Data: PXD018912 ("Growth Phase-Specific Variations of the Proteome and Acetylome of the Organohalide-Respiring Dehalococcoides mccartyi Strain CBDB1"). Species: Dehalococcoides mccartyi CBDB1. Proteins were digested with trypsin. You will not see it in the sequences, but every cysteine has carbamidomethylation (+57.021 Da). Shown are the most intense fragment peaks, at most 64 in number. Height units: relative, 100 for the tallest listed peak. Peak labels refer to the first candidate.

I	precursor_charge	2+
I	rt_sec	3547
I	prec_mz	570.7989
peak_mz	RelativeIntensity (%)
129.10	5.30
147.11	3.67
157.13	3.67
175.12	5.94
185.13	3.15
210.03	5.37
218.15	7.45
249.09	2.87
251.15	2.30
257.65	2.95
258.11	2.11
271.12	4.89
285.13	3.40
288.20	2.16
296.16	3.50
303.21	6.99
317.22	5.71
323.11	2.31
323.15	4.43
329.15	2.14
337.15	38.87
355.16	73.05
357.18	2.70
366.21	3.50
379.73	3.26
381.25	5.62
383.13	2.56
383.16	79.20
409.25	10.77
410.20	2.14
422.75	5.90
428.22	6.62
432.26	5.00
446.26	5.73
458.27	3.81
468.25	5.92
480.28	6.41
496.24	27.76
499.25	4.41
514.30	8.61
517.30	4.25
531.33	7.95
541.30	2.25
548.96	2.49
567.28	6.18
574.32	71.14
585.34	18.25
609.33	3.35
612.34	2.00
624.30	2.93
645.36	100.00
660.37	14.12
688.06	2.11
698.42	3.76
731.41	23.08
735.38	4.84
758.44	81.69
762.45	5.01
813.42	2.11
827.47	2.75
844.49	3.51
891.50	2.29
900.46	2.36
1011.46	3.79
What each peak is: 147.11 -> y1 +K; 218.15 -> y2 +A; 317.22 -> y3 +V; 446.26 -> y4 +E; 517.30 -> y5 +A; 574.32 -> y6 +G; 645.36 -> y7 +A; 758.44 -> y8 +L; 379.73 -> y8++; 383.16 -> b4; 496.24 -> b5 +L; 567.28 -> b6 +A; 624.30 -> b7 +G; 129.10 -> y1-H2O; 355.16 -> a4; 468.25 -> a5; 157.13 -> internal LA-CO; 185.13 -> internal LA; 258.11 -> internal GAE; 329.15 -> internal AGAE; 357.18 -> internal GAEV
Peptide: (pyro)-QDGVLAGAEVAK
Match probability: 99%
Competing matches: nothing close
Modified residues: cyclisation to pyroglutamate on the N-terminus
Calculated monoisotopic mass: 1139.5823 Da
Backbone bonds with an ion: 8 of 11
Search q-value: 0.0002
Source protein: Probable nicotinate-nucleotide pyrophosphorylase [carboxylating] (nadC, A0A916KN84)
Residues: 43-54